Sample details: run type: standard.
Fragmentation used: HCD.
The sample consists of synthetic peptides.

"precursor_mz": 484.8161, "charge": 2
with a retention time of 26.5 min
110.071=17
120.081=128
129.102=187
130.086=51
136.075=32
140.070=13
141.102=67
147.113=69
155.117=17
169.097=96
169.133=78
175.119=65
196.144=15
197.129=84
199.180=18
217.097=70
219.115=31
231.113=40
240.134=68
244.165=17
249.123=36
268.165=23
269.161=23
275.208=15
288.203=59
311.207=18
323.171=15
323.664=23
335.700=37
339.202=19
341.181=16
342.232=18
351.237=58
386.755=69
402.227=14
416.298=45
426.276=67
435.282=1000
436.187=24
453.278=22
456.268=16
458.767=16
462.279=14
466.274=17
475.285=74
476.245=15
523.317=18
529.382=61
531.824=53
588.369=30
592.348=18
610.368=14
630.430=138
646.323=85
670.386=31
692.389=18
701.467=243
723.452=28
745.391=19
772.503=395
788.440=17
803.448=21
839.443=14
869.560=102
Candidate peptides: {"VPAATLKLR": "near certain, 99%"}
Precursor mass error: -0.2 ppm
Bond coverage: 8 of 8
Observed mass: 967.618 Da
Fragment assignments:
  175.119 y1
  288.203 y2
  416.298 y3
  529.382 y4
  630.430 y5
  701.467 y6
  351.237 y6(2+)
  772.503 y7
  386.755 y7(2+)
  869.560 y8
  435.282 y8(2+)
  197.129 b2
  268.165 b3
  339.202 b4
  342.232 y6-18(2+)
  426.276 y8-18(2+)
  169.133 a2
  311.207 a4
  141.102 int PA-28
  169.097 int PA
  240.134 int PAA
  341.181 int PAAT